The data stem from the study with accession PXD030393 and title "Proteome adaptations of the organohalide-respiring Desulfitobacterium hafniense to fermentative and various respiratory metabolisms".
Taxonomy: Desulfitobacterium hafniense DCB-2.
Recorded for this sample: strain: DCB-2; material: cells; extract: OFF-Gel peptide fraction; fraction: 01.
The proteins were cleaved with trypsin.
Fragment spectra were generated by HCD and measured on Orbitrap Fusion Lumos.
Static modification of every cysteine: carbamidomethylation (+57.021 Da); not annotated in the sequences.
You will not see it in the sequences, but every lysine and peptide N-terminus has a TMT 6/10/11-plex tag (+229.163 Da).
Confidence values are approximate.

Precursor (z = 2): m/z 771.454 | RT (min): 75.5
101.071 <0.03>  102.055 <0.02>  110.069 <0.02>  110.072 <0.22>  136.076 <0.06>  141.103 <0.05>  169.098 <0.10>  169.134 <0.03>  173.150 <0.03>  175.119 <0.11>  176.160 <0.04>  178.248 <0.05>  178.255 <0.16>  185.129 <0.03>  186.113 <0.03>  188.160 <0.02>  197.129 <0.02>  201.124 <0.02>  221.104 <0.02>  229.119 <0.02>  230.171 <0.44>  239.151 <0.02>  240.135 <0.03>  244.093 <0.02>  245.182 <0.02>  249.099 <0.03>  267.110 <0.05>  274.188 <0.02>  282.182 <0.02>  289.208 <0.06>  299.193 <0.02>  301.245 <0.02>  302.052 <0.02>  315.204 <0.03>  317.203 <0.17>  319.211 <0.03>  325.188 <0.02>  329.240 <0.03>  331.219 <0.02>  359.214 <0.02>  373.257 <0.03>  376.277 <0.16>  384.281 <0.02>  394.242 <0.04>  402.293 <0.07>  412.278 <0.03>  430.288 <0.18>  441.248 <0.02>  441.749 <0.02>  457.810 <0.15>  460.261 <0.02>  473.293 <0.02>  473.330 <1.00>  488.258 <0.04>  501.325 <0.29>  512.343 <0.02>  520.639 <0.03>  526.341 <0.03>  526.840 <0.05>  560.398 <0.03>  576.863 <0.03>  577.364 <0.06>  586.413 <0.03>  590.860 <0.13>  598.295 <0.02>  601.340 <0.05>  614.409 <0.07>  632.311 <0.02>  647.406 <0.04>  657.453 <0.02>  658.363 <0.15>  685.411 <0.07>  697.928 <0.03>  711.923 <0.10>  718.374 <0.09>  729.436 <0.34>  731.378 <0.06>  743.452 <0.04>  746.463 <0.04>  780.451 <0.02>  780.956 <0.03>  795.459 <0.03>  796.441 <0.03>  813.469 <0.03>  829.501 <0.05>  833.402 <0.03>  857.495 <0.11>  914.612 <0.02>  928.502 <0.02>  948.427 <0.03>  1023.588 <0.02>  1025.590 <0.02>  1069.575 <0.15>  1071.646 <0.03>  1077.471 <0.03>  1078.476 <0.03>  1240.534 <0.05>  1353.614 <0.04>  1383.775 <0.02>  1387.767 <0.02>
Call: SIAIN[Deamidated]QPDPK
Confidence: near certain
Modifications: deamidation on N5
Formula: C63[13C]8H118N14[15N]2O21
Intensity explained: 52%
Bond coverage: 8 of 9
Protein: Nicotinate-nucleotide--dimethylbenzimidazole phosphoribosyltransferase (cobT, B8G2F3)
Protein positions: 238-247
Organism: Desulfitobacterium hafniense
Stretches of unproven order: P7-D8
Annotation:
imm Q: 101.071
int IA: 185.129
int IN[Deamidated]-CO: 201.124
int IN[Deamidated]: 229.119
cleaved tag: 230.171
int N[Deamidated]Q: 244.093
a1+: 289.208
b1+: 317.203
y1+: 376.277
a2+: 402.293
b2-H2O+: 412.278
b2+: 430.288
y2+: 473.330
b3+: 501.325
a4+: 586.413
b4+: 614.409
y4+: 685.411
b5+: 729.436
y5-H2O+: 795.459
y5-NH3+: 796.441
y5+: 813.469
a6+: 829.501
b6+: 857.495
y6+: 928.502
b8+: 1069.575